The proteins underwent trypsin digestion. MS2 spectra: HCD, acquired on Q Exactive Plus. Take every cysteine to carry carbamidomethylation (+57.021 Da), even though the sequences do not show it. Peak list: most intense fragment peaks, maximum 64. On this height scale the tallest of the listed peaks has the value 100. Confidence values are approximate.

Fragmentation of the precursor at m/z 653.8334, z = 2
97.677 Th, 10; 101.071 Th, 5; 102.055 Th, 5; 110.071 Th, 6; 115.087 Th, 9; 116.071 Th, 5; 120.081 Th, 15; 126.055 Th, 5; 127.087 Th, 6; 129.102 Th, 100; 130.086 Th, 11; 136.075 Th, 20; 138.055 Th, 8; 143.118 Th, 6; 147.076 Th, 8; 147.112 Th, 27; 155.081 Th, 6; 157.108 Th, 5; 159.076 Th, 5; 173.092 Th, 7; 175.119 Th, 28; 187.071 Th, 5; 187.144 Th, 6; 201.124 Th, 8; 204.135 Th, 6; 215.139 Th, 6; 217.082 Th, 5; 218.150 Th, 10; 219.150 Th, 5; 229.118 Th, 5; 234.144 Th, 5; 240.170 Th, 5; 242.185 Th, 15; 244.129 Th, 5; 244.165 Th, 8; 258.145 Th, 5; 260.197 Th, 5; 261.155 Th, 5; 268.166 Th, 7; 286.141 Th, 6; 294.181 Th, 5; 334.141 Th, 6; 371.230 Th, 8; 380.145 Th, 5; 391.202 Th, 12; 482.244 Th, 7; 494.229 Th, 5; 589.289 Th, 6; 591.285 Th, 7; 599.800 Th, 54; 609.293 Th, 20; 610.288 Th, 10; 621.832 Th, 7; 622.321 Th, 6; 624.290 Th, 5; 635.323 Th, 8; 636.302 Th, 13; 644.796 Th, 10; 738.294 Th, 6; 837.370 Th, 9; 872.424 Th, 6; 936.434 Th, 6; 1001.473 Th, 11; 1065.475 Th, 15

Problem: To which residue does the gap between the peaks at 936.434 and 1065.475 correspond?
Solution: The match is glutamate (E): gap 129.041, residue mass 129.043.

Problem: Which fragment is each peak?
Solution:
  147.112 y1
  218.150 y2
  494.229 y4
  738.294 y6
  837.370 y7
  936.434 y8
  1065.475 y9
  242.185 b2
  371.230 b3
  129.102 y1-H2O
  130.086 y1-NH3
  201.124 y2-NH3
  1001.473 y9-CH4SO
  621.832 precursor-CH4SO 2+
  102.055 imm(E)

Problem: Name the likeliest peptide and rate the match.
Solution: LKEVVEDM[Oxidation]Q[Deamidated]AK
Probability: 99%